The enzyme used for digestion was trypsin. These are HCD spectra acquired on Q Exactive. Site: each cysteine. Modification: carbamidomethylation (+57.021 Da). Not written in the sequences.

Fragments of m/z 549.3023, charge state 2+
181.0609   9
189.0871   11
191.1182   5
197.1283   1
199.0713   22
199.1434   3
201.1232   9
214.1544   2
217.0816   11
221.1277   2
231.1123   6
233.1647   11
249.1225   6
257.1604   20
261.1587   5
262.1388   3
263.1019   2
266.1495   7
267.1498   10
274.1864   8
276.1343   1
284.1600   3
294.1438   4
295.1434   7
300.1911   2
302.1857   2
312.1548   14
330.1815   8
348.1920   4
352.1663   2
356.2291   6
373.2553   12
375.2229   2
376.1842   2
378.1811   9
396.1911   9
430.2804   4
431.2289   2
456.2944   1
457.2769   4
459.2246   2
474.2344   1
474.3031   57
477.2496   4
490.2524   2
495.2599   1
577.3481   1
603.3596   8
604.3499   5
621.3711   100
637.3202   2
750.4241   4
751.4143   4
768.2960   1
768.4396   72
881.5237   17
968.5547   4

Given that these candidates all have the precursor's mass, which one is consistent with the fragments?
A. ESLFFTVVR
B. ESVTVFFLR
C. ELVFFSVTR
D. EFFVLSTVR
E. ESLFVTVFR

Answer: A

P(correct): 99%
Fragment ions:
274.1864 → y2
373.2553 → y3
474.3031 → y4
621.3711 → y5
768.4396 → y6
881.5237 → y7
968.5547 → y8
217.0816 → b2
257.1604 → y2-NH3
356.2291 → y3-NH3
456.2944 → y4-H2O
457.2769 → y4-NH3
603.3596 → y5-H2O
604.3499 → y5-NH3
302.1857 → y5-H2O 2+
750.4241 → y6-H2O
751.4143 → y6-NH3
199.0713 → b2-H2O
312.1548 → b3-H2O
459.2246 → b4-H2O
189.0871 → a2
199.1434 → internal-VV
201.1232 → internal-SL
221.1277 → internal-FT-CO
231.1123 → internal-FT-H2O
233.1647 → internal-LF-CO
249.1225 → internal-FT
261.1587 → internal-LF
267.1498 → internal-FF-CO
295.1434 → internal-FF
300.1911 → internal-TVV
330.1815 → internal-SLF-H2O
348.1920 → internal-SLF
378.1811 → internal-FFT-H2O
396.1911 → internal-FFT
495.2599 → internal-SLFF